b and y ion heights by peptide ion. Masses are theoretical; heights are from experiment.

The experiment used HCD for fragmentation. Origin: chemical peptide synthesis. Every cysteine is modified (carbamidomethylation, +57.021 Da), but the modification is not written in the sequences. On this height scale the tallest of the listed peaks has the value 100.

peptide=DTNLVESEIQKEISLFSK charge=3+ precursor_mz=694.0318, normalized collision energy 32
	147.113: 62 = y1
	217.082: 23 = b2
	234.145: 29 = y2
	331.125: 38 = b3
	381.213: 17 = y3
	444.209: 26 = b4
	581.329: 33 = y5
	704.888: 22 = y12^2
	769.409: 70 = y13^2
	818.943: 100 = y14^2
	875.485: 39 = y15^2
	932.507: 22 = y16^2
	951.551: 15 = y8
	967.491: 18 = b17^2
	1079.609: 17 = y9

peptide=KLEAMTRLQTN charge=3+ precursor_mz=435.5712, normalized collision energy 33
	133.061: 100 = y1
	234.108: 18 = y2
	242.186: 16 = b2
	371.229: 11 = b3
	415.731: 24 = b7^2
	442.266: 26 = b4
	472.273: 15 = b8^2
	536.303: 24 = b9^2
	586.826: 5 = b10^2
	631.352: 3 = y5
	732.400: 3 = y6

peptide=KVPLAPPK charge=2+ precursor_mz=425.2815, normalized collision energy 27
	147.113: 2 = y1
	228.171: 13 = b2
	244.166: 4 = y2
	255.176: 1 = b5^2
	303.702: 1 = b6^2
	311.700: 36 = y6^2
	325.223: 1 = b3
	341.218: 38 = y3
	361.234: 1 = y7^2
	412.255: 10 = y4
	438.307: 1 = b4
	509.345: 3 = b5
	525.340: 3 = y5
	606.397: 1 = b6
	622.392: 100 = y6
	703.450: 1 = b7
	721.461: 8 = y7

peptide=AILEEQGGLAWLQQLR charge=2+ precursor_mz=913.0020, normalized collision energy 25
	175.119: 21 = y1
	185.128: 26 = b2
	288.203: 23 = y2
	298.213: 23 = b3
	416.262: 37 = y3
	427.255: 26 = b4
	544.320: 66 = y4
	556.298: 24 = b5
	635.357: 3 = y11^2
	657.404: 76 = y5
	684.356: 22 = b6
	699.878: 6 = y12^2
	741.378: 11 = b7
	764.399: 7 = y13^2
	798.399: 19 = b8
	820.941: 25 = y14^2
	843.484: 100 = y6
	911.483: 26 = b9
	914.521: 87 = y7
	982.520: 31 = b10
	1027.605: 19 = y8
	1084.626: 36 = y9
	1141.648: 84 = y10
	1168.600: 18 = b11
	1269.706: 45 = y11
	1281.684: 9 = b12
	1398.749: 31 = y12
	1409.742: 3 = b13
	1527.791: 14 = y13
	1537.801: 4 = b14
	1640.875: 4 = y14
	1650.885: 5 = b15

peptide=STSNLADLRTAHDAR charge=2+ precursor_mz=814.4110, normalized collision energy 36
	175.119: 18 = y1
	189.087: 3 = b2
	246.156: 100 = y2
	361.183: 1 = y3
	390.162: 5 = b4
	470.260: 23 = y8^2
	569.279: 2 = y5
	670.327: 5 = y6
	691.837: 1 = b13^2
	1382.666: 20 = b13

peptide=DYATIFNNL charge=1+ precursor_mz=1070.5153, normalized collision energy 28
	246.145: 62 = y2
	279.098: 100 = b2
	350.135: 79 = b3
	451.182: 99 = b4
	564.266: 70 = b5

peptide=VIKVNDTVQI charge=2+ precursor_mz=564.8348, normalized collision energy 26
	132.102: 25 = y1
	213.160: 26 = b2
	260.160: 76 = y2
	335.200: 1 = b6^2
	341.255: 7 = b3
	359.229: 5 = y3
	385.724: 24 = b7^2
	435.258: 13 = b8^2
	440.323: 12 = b4
	460.277: 1 = y4
	499.287: 22 = b9^2
	554.366: 9 = b5
	669.393: 17 = b6
	689.346: 2 = y6
	770.441: 68 = b7
	788.415: 3 = y7
	869.509: 100 = b8
	916.510: 46 = y8
	997.568: 36 = b9
	1029.594: 6 = y9